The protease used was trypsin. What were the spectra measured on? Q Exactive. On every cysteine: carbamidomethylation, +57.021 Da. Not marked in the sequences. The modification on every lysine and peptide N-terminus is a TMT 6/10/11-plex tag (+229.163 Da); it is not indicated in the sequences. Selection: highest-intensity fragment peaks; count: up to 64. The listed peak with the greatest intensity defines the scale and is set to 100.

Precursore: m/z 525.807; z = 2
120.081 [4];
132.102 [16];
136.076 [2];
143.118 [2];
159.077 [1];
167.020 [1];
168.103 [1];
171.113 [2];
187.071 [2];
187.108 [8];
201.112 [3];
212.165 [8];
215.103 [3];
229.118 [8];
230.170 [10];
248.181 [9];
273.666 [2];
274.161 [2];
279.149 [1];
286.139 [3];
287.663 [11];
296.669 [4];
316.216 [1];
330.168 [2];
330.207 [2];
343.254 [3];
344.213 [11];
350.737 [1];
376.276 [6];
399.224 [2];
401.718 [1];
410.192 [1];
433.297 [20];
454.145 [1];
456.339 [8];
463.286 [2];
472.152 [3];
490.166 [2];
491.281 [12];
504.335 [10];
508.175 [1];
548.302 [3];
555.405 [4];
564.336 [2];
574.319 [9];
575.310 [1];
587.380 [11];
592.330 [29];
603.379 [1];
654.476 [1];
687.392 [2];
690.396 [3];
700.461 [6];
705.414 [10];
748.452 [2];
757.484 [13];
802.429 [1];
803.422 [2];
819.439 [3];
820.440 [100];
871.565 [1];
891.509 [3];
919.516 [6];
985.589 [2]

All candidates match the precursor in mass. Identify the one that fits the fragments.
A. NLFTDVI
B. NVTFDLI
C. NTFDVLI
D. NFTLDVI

Option D, NFTLDVI. Matching the b and y ions to the spectrum gives 5 for A, 3 for B, 4 for C and 7 for D.

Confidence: almost certain, 99%
Fragment matches: 120.081 is immonium F | 132.102 is y1 | 187.108 is int(DV-CO) | 215.103 is int(DV) | 229.118 is int(LD) | 230.170 is cleaved tag | 316.216 is a1 | 330.168 is int(TLD) | 344.213 is b1 | 463.286 is a2 | 491.281 is b2 | 564.336 is a3 | 574.319 is b3-H2O | 592.330 is b3 | 705.414 is b4 | 802.429 is b5-H2O | 820.440 is b5 | 891.509 is a6 | 919.516 is b6